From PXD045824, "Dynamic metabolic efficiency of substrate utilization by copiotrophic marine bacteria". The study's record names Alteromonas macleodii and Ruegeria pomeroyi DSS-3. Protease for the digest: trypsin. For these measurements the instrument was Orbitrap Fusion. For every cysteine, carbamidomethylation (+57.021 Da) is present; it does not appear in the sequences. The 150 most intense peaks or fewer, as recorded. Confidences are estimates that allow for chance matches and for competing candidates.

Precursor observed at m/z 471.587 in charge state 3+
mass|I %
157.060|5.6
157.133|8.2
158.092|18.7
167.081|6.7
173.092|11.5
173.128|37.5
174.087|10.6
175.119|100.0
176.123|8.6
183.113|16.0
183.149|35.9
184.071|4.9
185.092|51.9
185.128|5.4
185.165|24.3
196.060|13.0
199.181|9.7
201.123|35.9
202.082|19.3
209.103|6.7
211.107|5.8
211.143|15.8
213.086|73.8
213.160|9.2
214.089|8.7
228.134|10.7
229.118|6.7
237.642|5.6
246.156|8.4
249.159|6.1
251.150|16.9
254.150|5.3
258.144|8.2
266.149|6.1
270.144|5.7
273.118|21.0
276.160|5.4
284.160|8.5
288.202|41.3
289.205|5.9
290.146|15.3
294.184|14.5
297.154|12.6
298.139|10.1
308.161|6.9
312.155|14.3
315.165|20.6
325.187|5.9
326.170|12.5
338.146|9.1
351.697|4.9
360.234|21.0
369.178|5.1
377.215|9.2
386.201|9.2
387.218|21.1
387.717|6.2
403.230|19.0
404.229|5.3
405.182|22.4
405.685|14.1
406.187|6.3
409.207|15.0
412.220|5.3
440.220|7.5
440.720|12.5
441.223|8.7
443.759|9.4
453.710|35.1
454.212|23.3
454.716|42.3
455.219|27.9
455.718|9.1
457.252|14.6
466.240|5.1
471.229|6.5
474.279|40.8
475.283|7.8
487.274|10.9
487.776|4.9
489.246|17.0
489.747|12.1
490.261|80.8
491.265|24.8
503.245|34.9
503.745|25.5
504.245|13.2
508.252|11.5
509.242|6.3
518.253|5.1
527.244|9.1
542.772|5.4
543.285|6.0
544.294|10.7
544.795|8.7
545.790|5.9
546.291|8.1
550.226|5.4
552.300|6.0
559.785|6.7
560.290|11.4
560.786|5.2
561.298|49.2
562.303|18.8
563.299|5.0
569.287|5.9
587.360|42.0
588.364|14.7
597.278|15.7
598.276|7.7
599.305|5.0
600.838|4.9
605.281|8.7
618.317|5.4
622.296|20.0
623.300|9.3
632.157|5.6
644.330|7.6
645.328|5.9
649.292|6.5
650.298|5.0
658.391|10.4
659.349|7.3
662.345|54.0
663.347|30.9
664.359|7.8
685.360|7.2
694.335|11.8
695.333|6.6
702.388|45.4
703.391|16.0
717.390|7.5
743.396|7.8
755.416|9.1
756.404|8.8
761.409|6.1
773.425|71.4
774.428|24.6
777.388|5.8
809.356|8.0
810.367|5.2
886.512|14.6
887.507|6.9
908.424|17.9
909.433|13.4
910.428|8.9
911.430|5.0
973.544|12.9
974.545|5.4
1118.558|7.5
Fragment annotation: 158.092 (y1-NH3); 175.119 (y1); 176.123 (y1 isotope); 185.092 (a2); 213.086 (b2); 214.089 (b2 isotope); 237.642 (y4^2); 294.184 (y5^2); 297.154 (internal-INS-H2O); 308.161 (b3-H2O); 315.165 (internal-INS); 325.187 (internal-PIN); 326.170 (b3); 351.697 (y6^2); 360.234 (y3); 386.201 (internal-NSLA); 387.218 (y7^2); 387.717 (y7^2 isotope); 412.220 (internal-PINS); 443.759 (y8^2); 457.252 (y4-NH3); 474.279 (y4); 475.283 (y4 isotope); 487.274 (y9^2); 487.776 (y9^2 isotope); 527.244 (b5); 544.294 (y10^2); 544.795 (y10^2 isotope); 587.360 (y5); 588.364 (y5 isotope); 600.838 (y11^2); 685.360 (y6-NH3); 694.335 (b7-NH3); 695.333 (b7-NH3 isotope); 702.388 (y6); 703.391 (y6 isotope); 755.416 (y7-H2O); 756.404 (y7-NH3); 773.425 (y7); 774.428 (y7 isotope); 886.512 (y8); 973.544 (y9); 974.545 (y9 isotope)
Candidate: DPINSLADLNGKR
Confidence: firm
Runners-up: nothing close
Formula: C59H101N19O21
Protein match: Bacterial extracellular solute-binding protein, family 7 (SPO2606, Q5LQ89)
Precursor neutral mass: 1411.739 Da
Stretches of unproven order: D1-P2, G11-K12
Another precursor seems to contribute: MKEAHPDVPIVTASLDR, charge 4, m/z 470.50; its peaks: 290.146 (y2); 403.230 (y3); 490.261 (y4); 561.298 (y5); 597.278 (b5); 662.345 (y6); 761.409 (y7); 809.356 (b7); 908.424 (b8); 1118.558 (b10)